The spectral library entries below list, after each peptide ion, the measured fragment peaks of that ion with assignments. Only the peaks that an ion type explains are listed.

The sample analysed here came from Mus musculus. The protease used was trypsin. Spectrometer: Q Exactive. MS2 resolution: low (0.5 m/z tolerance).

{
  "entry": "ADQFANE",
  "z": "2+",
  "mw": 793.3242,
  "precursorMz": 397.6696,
  "mass_to_charge": [147.91, 168.95, 187.05, 243.99, 262.09, 445.20, 462.30, 480.16, 515.31, 533.30, 647.40],
  "y": [1187, 1060, 1223, 1248, 7090, 2213, 6753, 1212, 1636, 10000, 1852],
  "ion": ["y1", "b2-H2O", "b2", "y2-H2O", "y2", "b4-NH3", "b4", "y4", "b5-H2O", "b5", "b6"]
}
Match probability: 98%